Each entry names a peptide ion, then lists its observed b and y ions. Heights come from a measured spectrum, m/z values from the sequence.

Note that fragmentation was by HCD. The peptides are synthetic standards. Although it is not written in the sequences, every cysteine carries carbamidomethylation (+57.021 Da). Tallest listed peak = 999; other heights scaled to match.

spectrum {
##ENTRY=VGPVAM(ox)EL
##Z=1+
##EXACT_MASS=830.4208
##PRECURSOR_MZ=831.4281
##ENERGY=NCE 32
157.097 <40> "b2"
254.150 <729> "b3"
261.145 <140> "y2"
353.218 <290> "b4"
408.180 <669> "y3"
424.255 <470> "b5"
479.217 <460> "y4"
571.291 <250> "b6"
578.285 <40> "y5"
675.338 <999> "y6"
700.333 <230> "b7"
732.360 <260> "y7"
}

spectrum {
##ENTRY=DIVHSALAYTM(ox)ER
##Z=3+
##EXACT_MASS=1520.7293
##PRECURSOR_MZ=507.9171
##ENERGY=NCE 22
175.119 <24> "y1"
229.118 <84> "b2"
276.626 <205> "y4++"
304.162 <84> "y2"
312.161 <48> "b6++"
358.158 <662> "y5++"
368.703 <132> "b7++"
393.676 <156> "y6++"
404.222 <289> "b8++"
450.218 <48> "y7++"
451.197 <277> "y3"
465.246 <36> "b4"
485.753 <84> "b9++"
536.277 <72> "b10++"
552.245 <999> "y4"
597.782 <24> "y10++"
623.315 <421> "b6"
647.316 <241> "y11++"
715.308 <770> "y5"
736.399 <662> "b7"
786.345 <313> "y6"
807.436 <842> "b8"
899.429 <24> "y7"
970.499 <96> "b9"
1057.498 <12> "y9"
}

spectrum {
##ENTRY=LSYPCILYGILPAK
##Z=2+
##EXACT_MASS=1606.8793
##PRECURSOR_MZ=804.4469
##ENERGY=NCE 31
147.113 <100> "y1"
201.123 <100> "b2"
218.150 <60> "y2"
315.203 <779> "y3"
364.187 <10> "b3"
428.287 <210> "y4"
541.371 <30> "y5"
574.331 <30> "y10++"
598.392 <230> "y6"
621.270 <10> "b5"
622.857 <999> "y11++"
704.389 <270> "y12++"
734.354 <10> "b6"
761.456 <360> "y7"
874.540 <380> "y8"
987.624 <270> "y9"
1067.523 <20> "b9"
1147.654 <200> "y10"
1244.707 <619> "y11"
1407.771 <20> "y12"
}

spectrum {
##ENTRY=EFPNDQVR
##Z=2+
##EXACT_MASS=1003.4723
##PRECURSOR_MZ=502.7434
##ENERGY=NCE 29
175.119 <70> "y1"
274.187 <40> "y2"
277.118 <50> "b2"
364.688 <999> "y6++"
402.246 <90> "y3"
438.222 <20> "y7++"
517.273 <140> "y4"
631.316 <300> "y5"
728.369 <739> "y6"
}

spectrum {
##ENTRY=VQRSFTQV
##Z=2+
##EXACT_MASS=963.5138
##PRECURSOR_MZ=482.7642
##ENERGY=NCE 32
118.086 <539> "y1"
228.134 <639> "b2"
246.145 <130> "y2"
360.195 <110> "b6++"
384.235 <190> "b3"
424.225 <110> "b7++"
471.267 <210> "b4"
618.336 <679> "b5"
719.383 <999> "b6"
737.394 <300> "y6"
847.442 <659> "b7"
865.453 <220> "y7"
}

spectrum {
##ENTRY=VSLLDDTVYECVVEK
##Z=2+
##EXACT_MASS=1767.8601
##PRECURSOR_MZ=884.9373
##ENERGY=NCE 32
147.113 <91> "y1"
187.108 <272> "b2"
276.155 <169> "y2"
300.192 <298> "b3"
375.224 <285> "y3"
413.276 <78> "b4"
474.292 <130> "y4"
528.303 <52> "b5"
634.323 <415> "y5"
643.330 <26> "b6"
744.377 <52> "b7"
763.365 <389> "y6"
835.403 <26> "y14++"
926.429 <999> "y7"
1025.497 <428> "y8"
1126.545 <350> "y9"
1241.572 <376> "y10"
1356.599 <830> "y11"
1469.683 <376> "y12"
1582.767 <39> "y13"
1669.799 <26> "y14"
}

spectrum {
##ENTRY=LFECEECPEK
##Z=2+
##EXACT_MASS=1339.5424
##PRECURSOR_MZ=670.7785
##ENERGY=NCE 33
147.113 <130> "y1"
261.160 <539> "b2"
276.155 <70> "y2"
373.208 <879> "y3"
390.202 <80> "b3"
476.181 <90> "y7++"
533.239 <470> "y4"
540.702 <20> "y8++"
550.233 <20> "b4"
614.236 <60> "y9++"
662.281 <290> "y5"
679.276 <10> "b5"
791.324 <330> "y6"
808.318 <10> "b6"
951.355 <739> "y7"
1080.397 <999> "y8"
1227.466 <250> "y9"
}

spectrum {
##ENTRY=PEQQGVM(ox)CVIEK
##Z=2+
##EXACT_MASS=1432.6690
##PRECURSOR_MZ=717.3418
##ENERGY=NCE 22
147.113 <372> "y1"
227.103 <558> "b2"
276.155 <441> "y2"
355.161 <651> "b3"
389.239 <372> "y3"
483.220 <511> "b4"
540.265 <70> "y9++"
604.294 <929> "y10++"
639.310 <279> "b6"
648.339 <256> "y5"
668.815 <163> "y11++"
786.345 <70> "b7"
795.374 <581> "y6"
894.442 <186> "y7"
951.464 <999> "y8"
1045.444 <325> "b9"
1079.522 <488> "y9"
1158.528 <325> "b10"
1207.581 <441> "y10"
1287.571 <256> "b11"
1336.624 <46> "y11"
}

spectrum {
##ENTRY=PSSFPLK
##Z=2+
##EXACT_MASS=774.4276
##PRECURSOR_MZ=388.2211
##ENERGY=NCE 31
147.113 <729> "y1"
185.092 <220> "b2"
260.197 <170> "y2"
272.124 <80> "b3"
357.250 <999> "y3"
419.193 <410> "b4"
504.318 <140> "y4"
516.245 <120> "b5"
591.350 <170> "y5"
629.329 <30> "b6"
678.382 <879> "y6"
}